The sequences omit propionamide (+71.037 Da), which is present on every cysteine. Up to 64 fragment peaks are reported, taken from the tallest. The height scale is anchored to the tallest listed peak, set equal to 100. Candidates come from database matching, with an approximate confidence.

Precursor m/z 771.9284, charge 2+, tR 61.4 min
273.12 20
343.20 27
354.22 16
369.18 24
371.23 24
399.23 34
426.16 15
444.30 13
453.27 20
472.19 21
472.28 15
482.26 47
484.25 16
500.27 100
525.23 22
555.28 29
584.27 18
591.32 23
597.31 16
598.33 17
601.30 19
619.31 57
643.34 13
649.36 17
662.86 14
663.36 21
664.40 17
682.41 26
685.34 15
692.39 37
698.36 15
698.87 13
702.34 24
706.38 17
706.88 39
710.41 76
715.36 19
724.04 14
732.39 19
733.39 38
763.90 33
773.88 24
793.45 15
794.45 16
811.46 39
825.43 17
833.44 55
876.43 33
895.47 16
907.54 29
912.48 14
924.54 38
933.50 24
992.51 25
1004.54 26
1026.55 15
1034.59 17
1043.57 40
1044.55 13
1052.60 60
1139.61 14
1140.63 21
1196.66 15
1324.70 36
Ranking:
1. EKLEPITLQSGQSL - confident, 99%
Mods: none | Species: Homo sapiens | Specificity: one end was not made by the enzyme | Residues the ladder does not order: E1-L3, P5-I6
Fragment annotation: 273.12 [int. QSG], 371.23 [b3], 472.28 [a4], 482.26 [b4-H2O], 500.27 [b4], 601.30 [y6-H2O], 619.31 [y6], 662.86 [b12++], 663.36 [b12++ 13C], 692.39 [b6-H2O], 706.38 [b13++], 710.41 [b6], 715.36 [y7-NH3], 732.39 [y7], 793.45 [b7-H2O], 811.46 [b7], 833.44 [y8], 924.54 [b8], 1026.55 [y10-NH3], 1034.59 [b9-H2O], 1043.57 [y10], 1052.60 [b9], 1139.61 [b10], 1196.66 [b11], 1324.70 [b12]

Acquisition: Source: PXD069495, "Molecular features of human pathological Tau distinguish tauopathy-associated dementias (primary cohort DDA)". This sample is of Homo sapiens origin. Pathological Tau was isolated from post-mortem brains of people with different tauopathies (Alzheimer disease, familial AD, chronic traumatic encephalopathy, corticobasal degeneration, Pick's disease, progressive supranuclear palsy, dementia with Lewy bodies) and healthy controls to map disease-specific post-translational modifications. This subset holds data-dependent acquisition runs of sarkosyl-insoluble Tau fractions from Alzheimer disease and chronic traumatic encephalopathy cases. Experimental condition: material: cerebral cortex; clinical group: chronic traumatic encephalopathy; extract: sarkosyl-insoluble fraction. Proteolytic enzyme: trypsin. Instrument: timsTOF Pro.